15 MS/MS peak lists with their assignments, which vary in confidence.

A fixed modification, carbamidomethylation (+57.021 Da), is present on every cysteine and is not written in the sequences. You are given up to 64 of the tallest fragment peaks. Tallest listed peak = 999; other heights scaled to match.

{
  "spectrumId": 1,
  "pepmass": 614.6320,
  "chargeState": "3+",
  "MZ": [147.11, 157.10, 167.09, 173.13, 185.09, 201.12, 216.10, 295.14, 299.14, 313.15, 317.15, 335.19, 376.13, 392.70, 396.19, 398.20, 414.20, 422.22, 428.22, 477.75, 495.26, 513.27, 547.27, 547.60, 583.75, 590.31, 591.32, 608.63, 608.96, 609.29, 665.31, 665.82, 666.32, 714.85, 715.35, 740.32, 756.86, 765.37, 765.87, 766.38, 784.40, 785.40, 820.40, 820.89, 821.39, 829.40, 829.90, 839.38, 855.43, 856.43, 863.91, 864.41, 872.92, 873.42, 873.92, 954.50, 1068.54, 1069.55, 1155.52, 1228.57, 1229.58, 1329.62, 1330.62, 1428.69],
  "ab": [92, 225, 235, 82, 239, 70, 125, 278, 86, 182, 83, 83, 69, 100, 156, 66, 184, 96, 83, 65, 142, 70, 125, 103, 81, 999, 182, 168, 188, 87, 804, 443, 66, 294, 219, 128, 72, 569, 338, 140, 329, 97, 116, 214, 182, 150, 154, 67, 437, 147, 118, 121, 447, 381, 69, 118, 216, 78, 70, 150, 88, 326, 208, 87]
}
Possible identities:
- SKPFQ(+0.98)SPTILIGDET(+79.97)K: low, 60%
- SKPFQ(+0.98)S(+79.97)PTILIGDETK: very low, 20%
- SKPFQ(+0.98)SPT(+79.97)ILIGDETK: very low, 5%
Neutral mass: 1840.874 Da
Fragment matches, taking the likeliest candidate: 147.11 y1+, 855.43 y7+, 428.22 y7++, 583.75 y10++, 765.37 y13++, 216.10 b2+, 313.15 b3+, 157.10 b3++, 1068.54 y10-H3PO4+, 1155.52 y11-H3PO4+, 839.38 b15-H2O++, 295.14 b3-H2O+ or b5++, 608.96 precursor-H2O+++, 856.43 y7+ 13C

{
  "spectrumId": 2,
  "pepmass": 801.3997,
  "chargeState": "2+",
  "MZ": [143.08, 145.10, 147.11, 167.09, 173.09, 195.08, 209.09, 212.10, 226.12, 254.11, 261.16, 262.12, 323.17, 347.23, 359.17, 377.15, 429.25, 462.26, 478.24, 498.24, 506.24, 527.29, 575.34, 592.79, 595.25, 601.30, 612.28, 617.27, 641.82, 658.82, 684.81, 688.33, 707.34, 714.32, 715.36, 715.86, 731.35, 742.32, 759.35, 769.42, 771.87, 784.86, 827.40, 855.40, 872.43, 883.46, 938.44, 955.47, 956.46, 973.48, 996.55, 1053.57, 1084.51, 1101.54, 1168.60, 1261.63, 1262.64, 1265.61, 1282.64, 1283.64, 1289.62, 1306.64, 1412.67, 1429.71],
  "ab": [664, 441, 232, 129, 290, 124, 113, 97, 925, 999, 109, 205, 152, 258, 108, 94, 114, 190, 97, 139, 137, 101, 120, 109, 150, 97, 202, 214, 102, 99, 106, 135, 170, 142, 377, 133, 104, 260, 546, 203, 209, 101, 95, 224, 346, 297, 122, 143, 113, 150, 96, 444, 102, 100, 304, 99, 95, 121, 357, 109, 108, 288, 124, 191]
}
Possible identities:
- N(+0.98)GFT(+79.97)KLTIQIGNSK: high, 95%
Elemental formula: C67H113N18O25P
Neutral mass: 1600.785 Da
Fragment matches: 147.11 y1+, 759.35 y7+, 973.48 y9+, 1101.54 y10+, 1282.64 y11+, 641.82 y11++, 1429.71 y12+, 715.36 y12++, 173.09 b2+, 742.32 b6+, 1084.51 b9+, 684.81 b12++, 1265.61 y11-NH3+, 592.79 y11-H3PO4++, 1412.67 y12-NH3+, 612.28 b5-NH3+, 938.44 b8-H2O+, 145.10 a2+, 601.30 a5+, 714.32 a6+, 1283.64 y11+ 13C

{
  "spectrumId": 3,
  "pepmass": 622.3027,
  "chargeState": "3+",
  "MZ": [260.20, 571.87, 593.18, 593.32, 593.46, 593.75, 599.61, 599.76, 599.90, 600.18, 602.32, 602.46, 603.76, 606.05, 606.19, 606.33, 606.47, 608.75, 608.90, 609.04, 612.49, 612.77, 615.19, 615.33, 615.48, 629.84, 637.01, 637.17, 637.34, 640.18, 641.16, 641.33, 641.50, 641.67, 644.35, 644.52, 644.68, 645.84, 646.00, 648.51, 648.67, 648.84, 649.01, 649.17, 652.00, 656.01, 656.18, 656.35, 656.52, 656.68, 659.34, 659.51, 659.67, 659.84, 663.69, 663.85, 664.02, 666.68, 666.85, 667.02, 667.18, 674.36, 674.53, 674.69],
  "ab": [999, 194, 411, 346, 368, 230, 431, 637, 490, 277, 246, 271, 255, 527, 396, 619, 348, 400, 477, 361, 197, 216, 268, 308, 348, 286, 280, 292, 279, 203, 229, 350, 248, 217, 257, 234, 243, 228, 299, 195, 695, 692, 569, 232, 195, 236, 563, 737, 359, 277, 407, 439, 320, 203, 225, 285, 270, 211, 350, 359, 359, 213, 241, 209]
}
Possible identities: unknown
Neutral mass: 1863.886 Da

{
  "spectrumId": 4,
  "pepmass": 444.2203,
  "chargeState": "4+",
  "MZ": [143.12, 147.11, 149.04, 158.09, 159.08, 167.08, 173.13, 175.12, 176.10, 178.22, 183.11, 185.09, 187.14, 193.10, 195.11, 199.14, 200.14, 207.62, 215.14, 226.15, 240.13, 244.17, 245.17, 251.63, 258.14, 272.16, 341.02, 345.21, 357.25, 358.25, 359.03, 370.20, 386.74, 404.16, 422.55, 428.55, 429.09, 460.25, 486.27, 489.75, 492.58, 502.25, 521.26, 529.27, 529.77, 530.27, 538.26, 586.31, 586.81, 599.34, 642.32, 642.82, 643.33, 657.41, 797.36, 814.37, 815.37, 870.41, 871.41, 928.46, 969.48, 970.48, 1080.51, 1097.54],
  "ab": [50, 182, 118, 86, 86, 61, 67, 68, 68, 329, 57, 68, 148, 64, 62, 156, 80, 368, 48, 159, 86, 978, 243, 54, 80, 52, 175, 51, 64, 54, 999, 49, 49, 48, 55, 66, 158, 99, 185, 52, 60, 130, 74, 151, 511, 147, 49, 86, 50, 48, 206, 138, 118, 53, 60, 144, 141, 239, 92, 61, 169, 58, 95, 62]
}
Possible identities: none found
Neutral mass: 1772.852 Da

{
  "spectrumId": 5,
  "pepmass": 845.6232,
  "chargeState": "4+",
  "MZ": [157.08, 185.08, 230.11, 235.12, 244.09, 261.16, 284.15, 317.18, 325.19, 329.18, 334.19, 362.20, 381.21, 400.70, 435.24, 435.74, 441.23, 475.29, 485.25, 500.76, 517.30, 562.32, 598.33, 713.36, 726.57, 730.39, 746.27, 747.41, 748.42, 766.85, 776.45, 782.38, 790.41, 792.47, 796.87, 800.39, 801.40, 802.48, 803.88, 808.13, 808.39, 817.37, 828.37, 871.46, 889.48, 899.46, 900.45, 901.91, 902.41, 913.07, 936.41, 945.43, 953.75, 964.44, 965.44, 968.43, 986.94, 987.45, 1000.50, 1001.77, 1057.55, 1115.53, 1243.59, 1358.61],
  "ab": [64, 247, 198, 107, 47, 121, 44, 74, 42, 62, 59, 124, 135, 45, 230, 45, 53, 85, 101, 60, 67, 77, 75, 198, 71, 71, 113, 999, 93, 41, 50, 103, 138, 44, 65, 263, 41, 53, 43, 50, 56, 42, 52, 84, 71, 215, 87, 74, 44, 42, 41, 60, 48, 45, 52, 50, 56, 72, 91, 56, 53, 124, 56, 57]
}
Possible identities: unidentified
Neutral mass: 3378.464 Da

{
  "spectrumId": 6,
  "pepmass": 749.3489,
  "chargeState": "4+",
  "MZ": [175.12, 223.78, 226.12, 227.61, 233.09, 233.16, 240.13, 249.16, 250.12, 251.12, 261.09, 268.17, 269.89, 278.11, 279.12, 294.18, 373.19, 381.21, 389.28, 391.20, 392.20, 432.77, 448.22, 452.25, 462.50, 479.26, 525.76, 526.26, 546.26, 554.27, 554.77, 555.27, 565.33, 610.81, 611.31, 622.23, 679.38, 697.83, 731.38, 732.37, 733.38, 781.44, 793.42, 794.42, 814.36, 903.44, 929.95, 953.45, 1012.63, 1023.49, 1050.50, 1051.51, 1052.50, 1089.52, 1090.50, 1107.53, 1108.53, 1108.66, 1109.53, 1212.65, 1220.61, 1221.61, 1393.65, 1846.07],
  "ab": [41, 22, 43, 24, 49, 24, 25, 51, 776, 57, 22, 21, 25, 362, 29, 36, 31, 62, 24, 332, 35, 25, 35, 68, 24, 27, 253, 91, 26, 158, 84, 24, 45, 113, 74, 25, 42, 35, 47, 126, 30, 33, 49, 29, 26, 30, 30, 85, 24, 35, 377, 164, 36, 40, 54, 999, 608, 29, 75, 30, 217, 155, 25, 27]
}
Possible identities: unidentified
Neutral mass: 2993.366 Da

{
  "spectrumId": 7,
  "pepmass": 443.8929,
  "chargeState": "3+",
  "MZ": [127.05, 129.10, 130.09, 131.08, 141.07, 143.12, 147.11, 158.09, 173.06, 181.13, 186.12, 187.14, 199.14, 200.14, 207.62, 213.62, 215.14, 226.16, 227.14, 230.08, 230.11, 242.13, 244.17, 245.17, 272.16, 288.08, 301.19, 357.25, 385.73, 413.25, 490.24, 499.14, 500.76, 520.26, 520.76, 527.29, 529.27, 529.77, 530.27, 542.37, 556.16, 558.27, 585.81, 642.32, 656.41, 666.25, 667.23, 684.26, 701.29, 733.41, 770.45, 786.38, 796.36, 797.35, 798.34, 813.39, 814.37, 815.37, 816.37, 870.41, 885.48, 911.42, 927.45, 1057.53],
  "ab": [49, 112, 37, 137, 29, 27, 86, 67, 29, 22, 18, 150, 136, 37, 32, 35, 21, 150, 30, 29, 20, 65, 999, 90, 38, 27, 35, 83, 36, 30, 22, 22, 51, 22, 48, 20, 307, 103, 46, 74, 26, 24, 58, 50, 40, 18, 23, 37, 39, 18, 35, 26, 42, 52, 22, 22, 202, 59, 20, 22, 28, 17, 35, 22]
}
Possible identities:
- KDLTSSSLLT(+79.97)GK: very low, 25%
- KDLTSSS(+79.97)LLTGK: very low, 25%
- KDLT(+79.97)SSSLLTGK: very low, 20%
- KDLTSS(+79.97)SLLTGK: very low, 15%
Neutral mass: 1328.657 Da
Fragment matches, taking the likeliest candidate: 147.11 y1+, 244.17 b2+, 357.25 b3+, 129.10 y1-H2O+, 186.12 y2-H2O+, 187.14 y2-NH3+, 226.16 b2-H2O+, 527.29 b5-H2O+, 814.37 b8-H2O+, 815.37 b8-H2O+ 13C

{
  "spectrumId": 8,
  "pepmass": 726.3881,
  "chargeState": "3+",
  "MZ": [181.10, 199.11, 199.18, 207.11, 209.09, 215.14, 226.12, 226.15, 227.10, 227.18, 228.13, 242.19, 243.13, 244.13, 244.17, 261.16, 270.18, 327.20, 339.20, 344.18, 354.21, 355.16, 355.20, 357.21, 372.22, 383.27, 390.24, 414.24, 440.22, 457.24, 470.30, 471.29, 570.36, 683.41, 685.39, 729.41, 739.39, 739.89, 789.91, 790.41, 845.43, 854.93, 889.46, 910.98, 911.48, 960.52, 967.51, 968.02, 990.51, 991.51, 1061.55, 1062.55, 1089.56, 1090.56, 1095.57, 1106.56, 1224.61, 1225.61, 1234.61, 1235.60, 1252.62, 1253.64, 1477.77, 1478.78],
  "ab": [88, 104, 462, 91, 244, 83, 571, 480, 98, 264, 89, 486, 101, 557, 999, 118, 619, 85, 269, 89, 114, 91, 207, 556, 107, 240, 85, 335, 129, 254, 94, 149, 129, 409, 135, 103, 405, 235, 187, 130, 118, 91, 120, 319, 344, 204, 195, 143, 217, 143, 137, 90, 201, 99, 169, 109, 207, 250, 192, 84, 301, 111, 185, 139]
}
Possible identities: unidentified
Neutral mass: 2176.142 Da

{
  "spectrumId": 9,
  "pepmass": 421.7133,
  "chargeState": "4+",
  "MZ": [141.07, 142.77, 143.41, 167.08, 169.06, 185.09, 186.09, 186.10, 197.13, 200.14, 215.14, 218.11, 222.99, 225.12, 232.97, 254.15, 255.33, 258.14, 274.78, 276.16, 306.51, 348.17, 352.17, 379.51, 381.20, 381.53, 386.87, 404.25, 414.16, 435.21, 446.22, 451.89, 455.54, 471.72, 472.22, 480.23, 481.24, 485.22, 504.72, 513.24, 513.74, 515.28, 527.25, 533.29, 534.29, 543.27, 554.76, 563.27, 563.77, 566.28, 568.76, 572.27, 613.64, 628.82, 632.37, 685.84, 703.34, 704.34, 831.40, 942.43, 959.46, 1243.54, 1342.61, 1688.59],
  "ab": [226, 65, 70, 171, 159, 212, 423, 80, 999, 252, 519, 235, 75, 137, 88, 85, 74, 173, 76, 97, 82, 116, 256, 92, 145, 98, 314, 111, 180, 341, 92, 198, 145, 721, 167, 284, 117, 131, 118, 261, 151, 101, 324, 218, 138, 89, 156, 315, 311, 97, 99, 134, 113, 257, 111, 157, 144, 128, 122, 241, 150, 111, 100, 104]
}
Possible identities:
- LVTIISN(+0.98)DSRGVNS(+79.97)K: low, 55%
- LVTIISN(+0.98)DS(+79.97)RGVNSK: very low, 25%
- LVTIISNDSRGVNS(+79.97)K with an M+1 precursor: very low, 15%
Neutral mass: 1682.824 Da
Fragment matches, taking the likeliest candidate: 527.25 y4+, 414.16 y7++, 942.43 y8+, 471.72 y8++, 628.82 b12++, 566.28 y5-H2O+, 959.46 y9-H3PO4+, 480.23 y9-H3PO4++, 563.77 y10-H2O++, 185.09 a2+, 685.84 y12++ or b13++

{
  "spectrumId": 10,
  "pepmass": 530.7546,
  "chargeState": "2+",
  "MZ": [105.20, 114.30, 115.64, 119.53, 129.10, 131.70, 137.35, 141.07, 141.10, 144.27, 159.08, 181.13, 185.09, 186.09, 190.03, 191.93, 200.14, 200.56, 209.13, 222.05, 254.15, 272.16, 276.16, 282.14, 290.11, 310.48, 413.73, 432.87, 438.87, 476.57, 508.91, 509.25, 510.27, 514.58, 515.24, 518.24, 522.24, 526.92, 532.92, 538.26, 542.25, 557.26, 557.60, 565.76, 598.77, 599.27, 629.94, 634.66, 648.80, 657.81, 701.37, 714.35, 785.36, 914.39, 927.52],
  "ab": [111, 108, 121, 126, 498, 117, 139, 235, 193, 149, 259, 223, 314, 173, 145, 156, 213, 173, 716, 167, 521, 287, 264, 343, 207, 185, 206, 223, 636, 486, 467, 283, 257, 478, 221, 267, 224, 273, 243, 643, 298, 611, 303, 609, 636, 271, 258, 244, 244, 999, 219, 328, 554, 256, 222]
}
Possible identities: none found
Neutral mass: 1059.495 Da

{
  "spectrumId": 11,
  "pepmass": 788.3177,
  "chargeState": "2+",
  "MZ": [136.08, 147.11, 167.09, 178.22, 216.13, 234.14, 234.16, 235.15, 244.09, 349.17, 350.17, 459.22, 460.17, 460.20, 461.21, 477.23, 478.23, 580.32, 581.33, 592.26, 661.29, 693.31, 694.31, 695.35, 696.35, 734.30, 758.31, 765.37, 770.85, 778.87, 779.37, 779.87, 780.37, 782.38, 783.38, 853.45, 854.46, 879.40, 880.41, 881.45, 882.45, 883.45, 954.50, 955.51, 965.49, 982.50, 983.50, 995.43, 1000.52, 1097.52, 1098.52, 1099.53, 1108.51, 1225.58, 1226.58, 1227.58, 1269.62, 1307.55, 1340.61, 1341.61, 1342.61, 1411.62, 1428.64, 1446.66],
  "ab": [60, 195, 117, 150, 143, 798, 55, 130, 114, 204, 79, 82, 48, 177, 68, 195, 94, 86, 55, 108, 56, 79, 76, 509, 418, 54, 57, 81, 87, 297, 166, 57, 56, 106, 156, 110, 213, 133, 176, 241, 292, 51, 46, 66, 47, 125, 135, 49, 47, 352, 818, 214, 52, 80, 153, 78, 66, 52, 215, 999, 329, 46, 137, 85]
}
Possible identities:
- EESFTDY(+79.97)FKDSK: moderate, 80%
- EESFT(+79.97)DYFKDSK: very low, 15%
Neutral mass: 1574.621 Da
Fragment matches, taking the likeliest candidate: 147.11 y1+, 234.14 y2+, 349.17 y3+, 477.23 y4+, 982.50 y7+, 1446.66 y11+, 216.13 y2-H2O+, 459.22 y4-H2O+, 460.20 y4-NH3+, 965.49 y7-NH3+, 1428.64 y11-H2O+, 1411.62 b11-H2O+, 779.37 precursor-H2O++, 461.21 y4-NH3+ 13C

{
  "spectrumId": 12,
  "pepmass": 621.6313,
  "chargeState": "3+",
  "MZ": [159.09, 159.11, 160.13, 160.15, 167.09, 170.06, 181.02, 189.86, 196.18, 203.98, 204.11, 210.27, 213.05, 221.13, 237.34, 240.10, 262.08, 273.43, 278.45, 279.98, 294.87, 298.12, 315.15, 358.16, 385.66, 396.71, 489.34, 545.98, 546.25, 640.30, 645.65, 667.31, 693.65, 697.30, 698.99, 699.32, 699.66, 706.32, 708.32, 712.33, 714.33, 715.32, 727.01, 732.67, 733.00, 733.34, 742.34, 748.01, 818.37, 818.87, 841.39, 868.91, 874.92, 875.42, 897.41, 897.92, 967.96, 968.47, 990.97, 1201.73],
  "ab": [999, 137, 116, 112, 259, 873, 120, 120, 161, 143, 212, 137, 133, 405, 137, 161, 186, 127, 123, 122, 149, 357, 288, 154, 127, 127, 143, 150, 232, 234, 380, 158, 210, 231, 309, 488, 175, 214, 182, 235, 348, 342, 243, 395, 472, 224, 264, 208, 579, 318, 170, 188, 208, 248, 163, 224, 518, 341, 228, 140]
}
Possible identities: no peptide assigned
Neutral mass: 1861.872 Da

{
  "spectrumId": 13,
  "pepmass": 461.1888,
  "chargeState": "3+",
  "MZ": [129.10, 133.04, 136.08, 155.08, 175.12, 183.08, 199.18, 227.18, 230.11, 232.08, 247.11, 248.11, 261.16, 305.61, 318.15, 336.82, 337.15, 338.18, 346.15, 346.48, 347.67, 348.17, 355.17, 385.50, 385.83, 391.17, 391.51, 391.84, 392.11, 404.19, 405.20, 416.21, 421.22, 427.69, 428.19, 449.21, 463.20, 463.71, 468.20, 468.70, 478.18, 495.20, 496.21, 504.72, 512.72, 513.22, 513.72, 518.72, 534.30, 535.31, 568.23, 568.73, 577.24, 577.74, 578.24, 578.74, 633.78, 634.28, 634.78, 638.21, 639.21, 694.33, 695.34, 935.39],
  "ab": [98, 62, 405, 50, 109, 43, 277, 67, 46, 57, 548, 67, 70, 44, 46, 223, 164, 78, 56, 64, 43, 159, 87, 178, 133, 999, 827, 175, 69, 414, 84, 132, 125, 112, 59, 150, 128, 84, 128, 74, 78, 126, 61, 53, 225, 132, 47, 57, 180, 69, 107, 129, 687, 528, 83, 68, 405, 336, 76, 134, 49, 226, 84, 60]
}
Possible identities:
- NNKY(+79.97)GN(+0.98)SN(+0.98)FNK: very low, 15%
- N(+0.98)NKYGNS(+79.97)N(+0.98)FNK: very low, 15%
- N(+0.98)NKY(+79.97)GNSN(+0.98)FNK: very low, 15%
- NN(+0.98)KY(+79.97)GNSN(+0.98)FNK: very low, 15%
Neutral mass: 1380.545 Da
Fragment matches, taking the likeliest candidate: 261.16 y2+, 305.61 y5++, 391.51 y7++, 513.22 y8++, 577.24 y9++, 385.50 y9+++, 634.28 y10++, 129.10 y1-H2O+, 568.23 y9-H2O++, 421.22 b7-H2O++

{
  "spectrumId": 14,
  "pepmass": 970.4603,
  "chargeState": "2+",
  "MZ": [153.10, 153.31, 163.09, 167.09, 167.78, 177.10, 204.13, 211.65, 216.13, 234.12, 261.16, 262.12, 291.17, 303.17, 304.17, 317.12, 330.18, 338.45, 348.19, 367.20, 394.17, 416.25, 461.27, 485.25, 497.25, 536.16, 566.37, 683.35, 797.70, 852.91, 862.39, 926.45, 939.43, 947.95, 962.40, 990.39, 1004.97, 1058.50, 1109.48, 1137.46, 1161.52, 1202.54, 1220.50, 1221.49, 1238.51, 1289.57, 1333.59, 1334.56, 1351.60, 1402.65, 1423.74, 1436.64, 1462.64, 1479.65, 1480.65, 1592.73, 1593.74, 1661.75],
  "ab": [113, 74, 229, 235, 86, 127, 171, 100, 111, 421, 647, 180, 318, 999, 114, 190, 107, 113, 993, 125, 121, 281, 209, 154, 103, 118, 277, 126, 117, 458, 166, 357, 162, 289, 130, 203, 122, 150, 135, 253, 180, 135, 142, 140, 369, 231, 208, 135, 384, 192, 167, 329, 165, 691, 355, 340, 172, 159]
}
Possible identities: unassigned
Neutral mass: 1938.906 Da

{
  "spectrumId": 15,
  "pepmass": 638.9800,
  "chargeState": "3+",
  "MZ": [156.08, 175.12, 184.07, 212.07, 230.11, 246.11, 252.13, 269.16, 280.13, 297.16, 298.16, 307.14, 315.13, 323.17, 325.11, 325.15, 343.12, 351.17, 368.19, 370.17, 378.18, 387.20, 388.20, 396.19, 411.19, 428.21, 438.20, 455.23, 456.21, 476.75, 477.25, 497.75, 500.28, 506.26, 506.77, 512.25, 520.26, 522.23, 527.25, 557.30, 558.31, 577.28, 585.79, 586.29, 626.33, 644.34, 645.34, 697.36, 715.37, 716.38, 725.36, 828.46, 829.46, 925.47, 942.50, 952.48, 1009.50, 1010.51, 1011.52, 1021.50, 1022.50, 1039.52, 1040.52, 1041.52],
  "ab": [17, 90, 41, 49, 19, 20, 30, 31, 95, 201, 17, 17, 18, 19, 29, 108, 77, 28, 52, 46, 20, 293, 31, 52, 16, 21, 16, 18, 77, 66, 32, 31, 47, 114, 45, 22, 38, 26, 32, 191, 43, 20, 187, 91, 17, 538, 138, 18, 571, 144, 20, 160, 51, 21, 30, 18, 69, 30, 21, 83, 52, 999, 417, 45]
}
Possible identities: unidentified
Neutral mass: 1913.918 Da

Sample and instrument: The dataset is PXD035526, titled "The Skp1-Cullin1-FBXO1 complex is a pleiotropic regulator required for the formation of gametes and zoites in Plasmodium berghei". The biological source of the sample is Plasmodium berghei anka. Formaldehyde-fixed parasites lysed in RIPA, anti-HA magnetic bead immunoprecipitation, on-bead urea reduction/alkylation and trypsin digestion, C18 desalting; nanoLC-ESI-MS/MS DDA on Q Exactive Plus or Orbitrap Fusion Lumos, 90 min C18 gradient. Fragment masses are of low resolution, good to about 0.5 m/z.